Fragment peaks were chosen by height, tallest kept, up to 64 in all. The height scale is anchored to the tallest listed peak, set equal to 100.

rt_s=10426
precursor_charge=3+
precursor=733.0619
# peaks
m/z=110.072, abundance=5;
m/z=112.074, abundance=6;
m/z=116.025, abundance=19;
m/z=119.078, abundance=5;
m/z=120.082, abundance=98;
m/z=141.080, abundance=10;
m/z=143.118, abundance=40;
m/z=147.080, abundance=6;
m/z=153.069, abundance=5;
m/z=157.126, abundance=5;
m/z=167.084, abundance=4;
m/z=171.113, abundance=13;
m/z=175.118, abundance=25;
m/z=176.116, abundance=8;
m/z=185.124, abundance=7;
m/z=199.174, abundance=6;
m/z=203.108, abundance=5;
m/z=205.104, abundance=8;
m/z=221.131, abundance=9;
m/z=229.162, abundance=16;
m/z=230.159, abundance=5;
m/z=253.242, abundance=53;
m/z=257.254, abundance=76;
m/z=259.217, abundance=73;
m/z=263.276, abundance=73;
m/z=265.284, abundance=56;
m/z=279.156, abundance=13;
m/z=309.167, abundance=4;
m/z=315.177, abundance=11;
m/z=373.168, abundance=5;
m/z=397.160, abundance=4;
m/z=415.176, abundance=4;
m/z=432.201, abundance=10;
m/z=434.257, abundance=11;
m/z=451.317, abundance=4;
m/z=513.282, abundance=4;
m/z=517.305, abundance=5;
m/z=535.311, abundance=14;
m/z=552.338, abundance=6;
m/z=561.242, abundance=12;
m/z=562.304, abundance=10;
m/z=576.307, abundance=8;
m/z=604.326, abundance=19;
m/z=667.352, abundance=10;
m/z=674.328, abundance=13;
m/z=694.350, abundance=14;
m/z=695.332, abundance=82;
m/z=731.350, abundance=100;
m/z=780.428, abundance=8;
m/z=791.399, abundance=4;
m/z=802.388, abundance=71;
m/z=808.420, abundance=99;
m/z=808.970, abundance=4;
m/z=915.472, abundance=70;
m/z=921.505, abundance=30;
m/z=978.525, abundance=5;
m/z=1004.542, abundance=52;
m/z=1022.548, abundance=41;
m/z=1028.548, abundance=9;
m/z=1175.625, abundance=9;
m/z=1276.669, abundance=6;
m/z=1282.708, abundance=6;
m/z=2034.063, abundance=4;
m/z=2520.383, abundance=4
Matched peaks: 175.118 is y(1) +R | 432.201 is y(3) +C[Carbamidomethyl]P | 561.242 is y(4) +E | 674.328 is y(5) +I | 731.350 is y(6) +G | 802.388 is y(7) +A | 915.472 is y(8) +L | 1028.548 is y(9) +L | 1175.625 is y(10) +F | 1276.669 is y(11) +T | 434.257 is b(1) +[TMTpro]-E | 535.311 is b(2) +T | 695.332 is b(3) +C[Carbamidomethyl] | 808.420 is b(4) +L | 921.505 is b(5) +I | 1022.548 is b(6) +T | 1282.708 is b(8) +FL | 415.176 is y(3)-NH3 | 1004.542 is b(6)-H2O | 780.428 is a(4) | 143.118 is GI-CO internal | 171.113 is GI internal | 120.082 is Imm-F
Assignment: [TMTpro]-ETC[Carbamidomethyl]LITFLLAGIEC[Carbamidomethyl]PR
How sure: 0.99
Mods: a TMTpro tag on the N-terminus, carbamidomethylation on C3 and carbamidomethylation on C14
Molecular formula: C91[13C]7H162N22[15N]2O28S2
Theoretical neutral mass: 2196.1607 Da
Error: +1.4 ppm
Bonds covered: 14 of 15
Measured neutral mass: 2196.164 Da
Stretches of unproven order: C14-P15

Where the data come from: The analysed material came from Cricetulus griseus. The sample: run type: fraction series; strain: CHO-K1 GS; material: cells; extract: tryptic peptides, high pH reversed-phase fraction; fraction: fraction 1. The sample was digested using trypsin. MS used: timsTOF Pro.